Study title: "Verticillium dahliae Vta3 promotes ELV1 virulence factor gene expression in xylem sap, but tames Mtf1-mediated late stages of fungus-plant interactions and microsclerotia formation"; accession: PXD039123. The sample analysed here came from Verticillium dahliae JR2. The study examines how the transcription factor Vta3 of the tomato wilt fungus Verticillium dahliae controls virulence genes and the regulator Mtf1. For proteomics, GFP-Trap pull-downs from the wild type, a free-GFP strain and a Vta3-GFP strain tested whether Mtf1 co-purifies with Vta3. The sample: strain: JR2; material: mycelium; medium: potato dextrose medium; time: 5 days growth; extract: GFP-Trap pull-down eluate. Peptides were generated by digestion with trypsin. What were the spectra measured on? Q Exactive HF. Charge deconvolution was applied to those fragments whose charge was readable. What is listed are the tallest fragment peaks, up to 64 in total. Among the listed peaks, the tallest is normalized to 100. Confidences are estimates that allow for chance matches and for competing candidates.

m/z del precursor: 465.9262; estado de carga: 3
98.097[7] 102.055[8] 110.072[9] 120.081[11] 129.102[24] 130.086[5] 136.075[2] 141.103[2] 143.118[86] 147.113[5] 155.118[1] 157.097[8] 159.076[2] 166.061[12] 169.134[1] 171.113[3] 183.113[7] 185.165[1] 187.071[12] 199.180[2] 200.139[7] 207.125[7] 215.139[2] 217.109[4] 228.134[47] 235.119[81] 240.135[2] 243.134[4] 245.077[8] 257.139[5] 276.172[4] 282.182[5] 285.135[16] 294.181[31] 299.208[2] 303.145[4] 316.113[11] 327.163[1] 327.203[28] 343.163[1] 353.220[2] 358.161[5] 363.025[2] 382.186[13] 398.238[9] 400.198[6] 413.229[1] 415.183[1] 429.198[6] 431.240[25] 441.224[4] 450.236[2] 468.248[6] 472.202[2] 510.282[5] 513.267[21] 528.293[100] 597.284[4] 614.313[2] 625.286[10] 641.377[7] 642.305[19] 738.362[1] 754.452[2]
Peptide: (+57.02)-LGVADELIPHFK (strong)
PTMs: carbamidomethylation on the N-terminus | Molecular formula: C65H102N16O18 | Precursor error: +0.7 ppm | Bond coverage: 11 of 11 | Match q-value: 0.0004 | Order not fixed by the main ion series: none
Peak labels:
98.097[7](unknown) 102.055[8](imm E) 110.072[9](imm H) 120.081[11](imm F) 129.102[24](y1-H2O) 130.086[5](y1-NH3) 136.075[2](unknown) 141.103[2](unknown) 143.118[86](a1) 147.113[5](y1) 155.118[1](unknown) 157.097[8](internal GV) 159.076[2](internal AD-CO) 166.061[12](unknown) 169.134[1](unknown) 171.113[3](b1) 183.113[7](unknown) 185.165[1](unknown) 187.071[12](internal AD) 199.180[2](unknown) 200.139[7](a2) 207.125[7](internal PH-CO) 215.139[2](internal EL-CO) 217.109[4](unknown) 228.134[47](b2) 235.119[81](internal PH) 240.135[2](unknown) 243.134[4](internal EL) 245.077[8](internal DE) 257.139[5](internal HF-CO) 276.172[4](y2-H2O) 282.182[5](unknown) 285.135[16](internal HF) 294.181[31](y2) 299.208[2](a3) 303.145[4](unknown) 316.113[11](internal ADE) 327.163[1](unknown) 327.203[28](b3) 343.163[1](internal GVAD) 353.220[2](unknown) 358.161[5](internal DEL) 363.025[2](unknown) 382.186[13](internal PHF) 398.238[9](b4) 400.198[6](unknown) 413.229[1](y3-H2O) 415.183[1](internal VADE) 429.198[6](internal ADEL) 431.240[25](y3) 441.224[4](unknown) 450.236[2](unknown) 468.248[6](unknown) 472.202[2](unknown) 510.282[5](y4-H2O) 513.267[21](b5) 528.293[100](y4) 597.284[4](unknown) 614.313[2](a6) 625.286[10](unknown) 641.377[7](y5) 642.305[19](b6) 738.362[1](unknown) 754.452[2](unknown)